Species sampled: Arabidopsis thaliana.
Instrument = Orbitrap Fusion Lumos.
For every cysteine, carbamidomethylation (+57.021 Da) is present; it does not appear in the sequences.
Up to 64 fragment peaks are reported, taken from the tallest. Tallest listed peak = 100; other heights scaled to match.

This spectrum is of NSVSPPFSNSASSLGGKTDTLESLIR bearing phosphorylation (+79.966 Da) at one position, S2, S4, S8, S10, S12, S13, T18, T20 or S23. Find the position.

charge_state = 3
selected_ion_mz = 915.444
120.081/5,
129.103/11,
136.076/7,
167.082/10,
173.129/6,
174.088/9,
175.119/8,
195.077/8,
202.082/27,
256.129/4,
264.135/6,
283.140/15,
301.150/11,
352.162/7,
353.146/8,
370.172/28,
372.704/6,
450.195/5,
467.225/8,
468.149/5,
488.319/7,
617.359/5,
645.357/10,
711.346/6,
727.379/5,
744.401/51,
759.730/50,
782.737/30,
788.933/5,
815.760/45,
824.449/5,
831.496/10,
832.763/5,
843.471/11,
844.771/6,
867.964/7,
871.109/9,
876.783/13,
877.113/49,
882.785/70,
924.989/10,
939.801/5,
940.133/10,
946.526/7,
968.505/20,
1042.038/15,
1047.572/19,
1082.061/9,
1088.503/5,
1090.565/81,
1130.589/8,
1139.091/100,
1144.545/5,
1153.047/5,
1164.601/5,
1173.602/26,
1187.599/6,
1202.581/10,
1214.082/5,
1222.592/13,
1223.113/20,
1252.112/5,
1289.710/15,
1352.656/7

The site is S4, and the peptide is written NSVS[Phospho]PPFSNSASSLGGKTDTLESLIR. ion(s): b(2) at 202.082, b(3) at 301.150 and y(23)^2 at 1222.592 | fits: S4 | does not fit: S2. The modification must be on S4, not on S8, to fit y(19)^2 at 968.505, y(21)^2 at 1090.565 and y(22)^2 at 1139.091. The fragment evidence, y(19)^2 at 968.505, y(21)^2 at 1090.565 and y(22)^2 at 1139.091, agrees with S4 but not with S10.

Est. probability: 0.99
Peak labels:
1139.091  y(22)^2
1090.565  y(21)^2
882.785  precursor-H3PO4^3
370.172  b(4)-H3PO4
202.082  b(2)
1173.602  y(23)-H3PO4^2
1223.113  y(23)^2 iso1
968.505  y(19)^2
1047.572  y(9)
1042.038  y(20)^2
1289.710  y(12)
283.140  b(3)-H2O
1222.592  y(23)^2
301.150  b(3)
924.989  y(18)^2
645.357  y(12)^2
831.496  y(7)
174.088  a(2)
1082.061  y(21)-NH3^2
175.119  y(1)
467.225  b(5)-H3PO4
488.319  y(4)
946.526  y(8)
867.964  y(17)^2
711.346  b(7)-H3PO4
1214.082  y(23)-NH3^2
617.359  y(5)
788.933  y(15)^2
824.449  y(16)^2
468.149  b(4)
120.081  F immonium